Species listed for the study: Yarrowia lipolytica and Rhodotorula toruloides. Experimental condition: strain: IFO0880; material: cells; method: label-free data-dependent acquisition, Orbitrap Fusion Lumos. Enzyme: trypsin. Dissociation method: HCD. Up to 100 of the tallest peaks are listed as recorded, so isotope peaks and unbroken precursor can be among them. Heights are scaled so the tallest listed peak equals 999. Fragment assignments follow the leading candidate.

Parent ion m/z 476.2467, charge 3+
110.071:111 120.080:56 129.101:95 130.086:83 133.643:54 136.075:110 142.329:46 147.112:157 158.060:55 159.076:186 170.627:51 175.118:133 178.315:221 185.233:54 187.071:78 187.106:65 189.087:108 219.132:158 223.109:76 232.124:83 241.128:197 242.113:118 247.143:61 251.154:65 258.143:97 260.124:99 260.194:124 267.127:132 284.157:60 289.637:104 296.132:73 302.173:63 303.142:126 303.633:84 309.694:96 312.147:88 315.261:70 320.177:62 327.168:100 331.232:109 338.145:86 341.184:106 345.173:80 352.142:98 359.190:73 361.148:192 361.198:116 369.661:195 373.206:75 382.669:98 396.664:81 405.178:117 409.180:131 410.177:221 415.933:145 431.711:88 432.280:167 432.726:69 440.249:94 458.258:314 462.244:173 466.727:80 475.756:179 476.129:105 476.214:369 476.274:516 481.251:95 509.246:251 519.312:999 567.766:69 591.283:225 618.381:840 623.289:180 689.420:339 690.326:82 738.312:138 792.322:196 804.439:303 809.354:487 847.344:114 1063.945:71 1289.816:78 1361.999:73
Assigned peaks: 110.071: Imm-H; 129.101: y1-H2O; 130.086: y1-NH3; 147.112: y1; 159.076: b2; 187.071: int(DA); 187.106: int(VS); 189.087: int(ST); 242.113: int(STA-H2O); 251.154: y5-H2O++; 258.143: int(AVS); 260.124: int(STA); 260.194: y2; 296.132: b3; 303.142: b6-H2O++; 303.633: b6-NH3++; 309.694: y6++; 312.147: b6++; 331.232: y3; 359.190: int(AVST); 361.148: b7-NH3++; 369.661: b7++; 373.206: int(STAL); 396.664: b8-NH3++; 405.178: b8++; 410.177: b4; 432.280: y4; 481.251: a5; 509.246: b5; 519.312: y5; 618.381: y6; 623.289: b6; 689.420: y7; 738.312: b7; 792.322: b8-NH3; 804.439: y8; 809.354: b8
Peptide: TGHNVNDAVSTALK
Confidence in the match: high, 99%
Mods: none
Calculated mass: 1425.7212 Da
Cleavages seen: 12 of 13
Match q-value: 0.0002
Residues the ladder does not order: T1-G2